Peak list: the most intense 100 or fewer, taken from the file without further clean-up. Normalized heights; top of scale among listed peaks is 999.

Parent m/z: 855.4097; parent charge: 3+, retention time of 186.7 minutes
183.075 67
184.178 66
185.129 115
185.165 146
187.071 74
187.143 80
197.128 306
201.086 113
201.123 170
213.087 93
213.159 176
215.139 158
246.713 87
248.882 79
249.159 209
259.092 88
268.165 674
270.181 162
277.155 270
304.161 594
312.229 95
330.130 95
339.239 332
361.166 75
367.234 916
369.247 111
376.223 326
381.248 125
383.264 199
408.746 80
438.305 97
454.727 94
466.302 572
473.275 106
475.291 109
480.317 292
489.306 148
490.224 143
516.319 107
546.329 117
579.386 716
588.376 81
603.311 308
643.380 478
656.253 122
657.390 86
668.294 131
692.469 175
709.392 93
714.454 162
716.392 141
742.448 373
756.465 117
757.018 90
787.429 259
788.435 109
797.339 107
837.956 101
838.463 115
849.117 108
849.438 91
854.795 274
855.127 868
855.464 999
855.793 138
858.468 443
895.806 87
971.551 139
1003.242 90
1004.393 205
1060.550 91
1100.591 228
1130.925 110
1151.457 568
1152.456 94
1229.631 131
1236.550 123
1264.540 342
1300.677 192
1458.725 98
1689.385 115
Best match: DDSNREEASFIAEEIAALLADER 0.99
Theoretical neutral mass: 2563.2038 Da | Precursor mass error: +1.4 ppm | Share of listed intensity explained: 26% | Cleavages seen: 12 of 22 | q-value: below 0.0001 | Species: Chlorobaculum tepidum | Precursor neutral mass: 2563.207 Da
Identified fragments: y2+ 304.161; internal EEA 330.130; internal IAAL 369.247; y4+ 490.224; y5+ 603.311; b12++ 668.294; y6+ 716.392; y7+ 787.429; y7+ 13C 788.435; b14++ 797.339; y8+ 858.468; y9+ 971.551; b9+ 1004.393; y10+ 1100.591; b10+ 1151.457; b10+ 13C 1152.456; y11+ 1229.631; a11+ 1236.550; b11+ 1264.540; y12+ 1300.677

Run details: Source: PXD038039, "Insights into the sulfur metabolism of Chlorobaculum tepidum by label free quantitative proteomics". This sample is of Chlorobaculum tepidum TLS origin. Sample conditions: material: whole cell lysate; time: 20 hours post incubation. Digested with trypsin. Fragmentation by HCD.